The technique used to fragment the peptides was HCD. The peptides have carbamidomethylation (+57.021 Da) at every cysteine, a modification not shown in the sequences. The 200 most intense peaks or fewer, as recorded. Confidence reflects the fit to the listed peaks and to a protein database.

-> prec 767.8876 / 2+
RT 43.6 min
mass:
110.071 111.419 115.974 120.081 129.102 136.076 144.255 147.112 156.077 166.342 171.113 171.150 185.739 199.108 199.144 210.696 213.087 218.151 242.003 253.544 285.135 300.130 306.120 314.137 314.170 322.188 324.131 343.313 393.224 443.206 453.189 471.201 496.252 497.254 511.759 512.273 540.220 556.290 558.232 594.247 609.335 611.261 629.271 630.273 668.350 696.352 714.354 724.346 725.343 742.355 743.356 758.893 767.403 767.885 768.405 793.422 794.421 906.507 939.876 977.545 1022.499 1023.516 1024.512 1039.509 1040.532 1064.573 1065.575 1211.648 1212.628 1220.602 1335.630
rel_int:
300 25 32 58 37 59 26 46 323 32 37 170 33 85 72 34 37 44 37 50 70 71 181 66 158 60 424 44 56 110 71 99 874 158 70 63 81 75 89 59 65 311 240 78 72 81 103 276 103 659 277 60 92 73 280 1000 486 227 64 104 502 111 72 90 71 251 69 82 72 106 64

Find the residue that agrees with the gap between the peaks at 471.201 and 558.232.
Measured gap 87.031 versus residue mass 87.032: a match to serine (S).

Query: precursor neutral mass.
1533.761 Da, calculated as (m/z − 1.00728) × 2.

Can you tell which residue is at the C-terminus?
H, that is, histidine.

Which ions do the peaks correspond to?
156.077 [y1] | 300.130 [y3] | 496.252 [y5] | 609.335 [y6] | 793.422 [y8] | 906.507 [y9] | 977.545 [y10] | 1064.573 [y11] | 1211.648 [y12] | 324.131 [b3] | 471.201 [b4] | 558.232 [b5] | 629.271 [b6] | 742.355 [b7] | 1039.509 [b10] | 306.120 [b3-18] | 453.189 [b4-18] | 540.220 [b5-18] | 611.261 [b6-18] | 724.346 [b7-18] | 443.206 [a4] | 714.354 [a7] | 758.893 [p-18^2] | 767.885 [p^2] | 285.135 [internal-HF] | 110.071 [H immonium] | 120.081 [F immonium] | 497.254 [y5 M+1] | 630.273 [b6 M+1] | 743.356 [b7 M+1] | 794.421 [y8 M+1] | 1065.575 [y11 M+1]

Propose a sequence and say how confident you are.
EGHFSALPSLPVGSH
Est. probability: 99%